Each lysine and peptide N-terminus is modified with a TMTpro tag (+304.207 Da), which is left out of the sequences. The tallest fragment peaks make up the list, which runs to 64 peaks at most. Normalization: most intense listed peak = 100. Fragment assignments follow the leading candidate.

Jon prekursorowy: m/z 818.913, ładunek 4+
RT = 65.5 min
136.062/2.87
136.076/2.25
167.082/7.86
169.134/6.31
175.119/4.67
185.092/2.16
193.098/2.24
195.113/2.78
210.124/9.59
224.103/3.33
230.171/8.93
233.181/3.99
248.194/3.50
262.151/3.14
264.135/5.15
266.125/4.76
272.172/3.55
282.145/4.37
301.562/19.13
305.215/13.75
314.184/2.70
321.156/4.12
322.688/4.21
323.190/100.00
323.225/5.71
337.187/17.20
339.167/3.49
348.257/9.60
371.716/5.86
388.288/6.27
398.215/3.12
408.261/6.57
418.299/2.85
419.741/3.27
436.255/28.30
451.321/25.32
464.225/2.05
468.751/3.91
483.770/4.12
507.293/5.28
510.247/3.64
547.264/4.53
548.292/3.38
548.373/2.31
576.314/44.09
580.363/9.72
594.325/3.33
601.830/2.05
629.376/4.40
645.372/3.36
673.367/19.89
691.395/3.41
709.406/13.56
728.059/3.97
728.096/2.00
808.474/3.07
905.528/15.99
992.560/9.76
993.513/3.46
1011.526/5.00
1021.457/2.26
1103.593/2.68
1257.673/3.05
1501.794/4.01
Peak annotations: 451.32 y1, 580.36 y2, 709.41 y3, 808.47 y4, 905.53 y5, 992.56 y6, 1257.67 y8, 1501.79 y10, 436.26 b1, 507.29 b2, 691.40 y3-H2O, 1103.59 y7-NH3, 576.31 b3-H3PO4, 673.37 b4-H3PO4, 1011.53 b8-H3PO4, 408.26 a1, 264.14 int. PPS-H2O, 282.15 int. PPS, 339.17 int. PPSG, 464.23 int. PSAAH, 510.25 int. PFHQ, 305.22 intact tag
Sequence: MAS[Phospho]PPPSGPPSAAHTPFHQSPVEEK with an M+1 precursor
Probability correct: 0.85
Competing matches: MASPPPSGPPSAAHT[Phospho]PFHQSPVEEK with an M+1 precursor [0.05]
PTMs: phosphorylation on S3
Calculated monoisotopic mass: 3270.6030 Da
Matched intensity: 44%
Cleavages seen: 10 of 24
Source protein: Microtubule-associated protein 1A (Map1a, Q9QYR6)
Location: 989-1013

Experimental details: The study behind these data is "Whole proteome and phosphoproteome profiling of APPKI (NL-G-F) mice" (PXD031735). The sample comes from Mus musculus. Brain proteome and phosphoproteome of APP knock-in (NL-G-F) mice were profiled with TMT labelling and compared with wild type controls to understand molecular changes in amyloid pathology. Brains lysed, digested, labeled with 16 TMT tags and pooled; basic pH RP fractionation, 95% phosphopeptide enrichment and 5% whole proteome; nano-LC 2.5 h (proteome) or 4 h (phospho) gradient on Q Exactive HF. Sample conditions: material: brain. Enzyme: trypsin. Fragmentation: HCD; instrument: Q Exactive HF.